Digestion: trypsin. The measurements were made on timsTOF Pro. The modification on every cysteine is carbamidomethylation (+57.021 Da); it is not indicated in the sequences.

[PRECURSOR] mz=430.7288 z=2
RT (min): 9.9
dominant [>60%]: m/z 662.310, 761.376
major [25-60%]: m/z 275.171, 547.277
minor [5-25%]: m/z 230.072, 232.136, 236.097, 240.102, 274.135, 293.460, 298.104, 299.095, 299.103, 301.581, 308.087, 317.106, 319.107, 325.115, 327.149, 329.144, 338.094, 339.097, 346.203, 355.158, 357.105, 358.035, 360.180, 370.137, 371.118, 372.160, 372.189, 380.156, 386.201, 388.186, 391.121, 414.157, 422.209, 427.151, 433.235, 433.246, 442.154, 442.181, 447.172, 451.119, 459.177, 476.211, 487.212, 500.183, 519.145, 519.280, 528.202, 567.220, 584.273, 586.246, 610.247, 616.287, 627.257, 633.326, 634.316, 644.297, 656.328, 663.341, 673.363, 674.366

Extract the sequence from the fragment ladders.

Precursor neutral mass is 859.443 Da (m/z 430.7288, charge state 2+).

Stepping through the y ions from the C-terminus, beginning from water plus a proton (19.018):
y? 275.171: +256.153 = a gap that could be K + Q
y? 346.203: +71.032 = A
y? 433.246: +87.043 = S
y? 547.277: +114.031 = N
y? 662.310: +115.033 = D
y? 761.376: +99.066 = V
Remainder from the last y ion to MH+: 99.07 = V

From these steps alone: VVDNSA<256.153>.

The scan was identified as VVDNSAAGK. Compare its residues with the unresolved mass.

The gap of 256.153 is AGK, calculated 256.154.
Peptide mass: 859.440 Da (calculated).

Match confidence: 99%
Fragment ions: 275.171 y3+, 346.203 y4+, 433.246 y5+, 547.277 y6+, 662.310 y7+, 761.376 y8+, 644.297 y7-H2O+, 372.189 y8-H2O++, 422.209 prec-NH3++, 317.106 int DNS, 329.144 int VDN